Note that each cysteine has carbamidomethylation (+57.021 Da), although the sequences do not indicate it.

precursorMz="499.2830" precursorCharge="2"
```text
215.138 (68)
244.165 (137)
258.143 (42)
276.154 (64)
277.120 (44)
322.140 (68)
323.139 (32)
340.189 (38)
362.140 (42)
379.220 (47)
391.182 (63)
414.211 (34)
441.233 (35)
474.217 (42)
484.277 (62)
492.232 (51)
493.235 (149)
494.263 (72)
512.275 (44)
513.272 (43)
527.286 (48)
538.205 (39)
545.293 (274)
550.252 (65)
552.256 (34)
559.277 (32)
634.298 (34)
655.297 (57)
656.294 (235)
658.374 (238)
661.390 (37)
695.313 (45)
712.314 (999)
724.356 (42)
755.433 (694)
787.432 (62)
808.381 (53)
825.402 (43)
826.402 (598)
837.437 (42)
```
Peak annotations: a2 = 215.138 | y2 = 244.165 | b3 = 340.189 | int. PIET = 441.233 | int. PIETA = 512.275 | y5-H2O = 527.286 | y5 = 545.293 | y6 = 658.374 | y7 = 755.433
Peptide candidates:
1) ELPIETAPK (0.99)
Modifications: none
Monoisotopic mass: 996.5492 Da
Precursor error: +2.3 ppm
Matched intensity: 32%
Bond coverage: 4 of 8
Protein's organism: Brucella abortus
Measured neutral mass: 996.551 Da
Residues the ladder does not order: E1-L2, E5-A7, P8-K9
Probable second peptide in the scan: GILGYTDEK [z=2] - y2 = 276.154 | y3 = 391.182 | y4 = 492.232 | y5 = 655.297 | y6 = 712.314 | y7 = 825.402

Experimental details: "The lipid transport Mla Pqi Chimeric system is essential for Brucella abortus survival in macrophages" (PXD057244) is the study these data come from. The sample was taken from Brucella abortus. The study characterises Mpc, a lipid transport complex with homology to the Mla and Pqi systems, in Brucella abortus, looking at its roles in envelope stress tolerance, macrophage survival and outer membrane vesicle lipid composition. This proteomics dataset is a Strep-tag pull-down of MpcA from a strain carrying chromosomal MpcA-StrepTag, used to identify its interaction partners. Sample details: material: cell lysate; extract: Strep-tag affinity pull-down of MpcA (MagStrep XT beads). The protease used was trypsin. The instrument used was timsTOF Pro.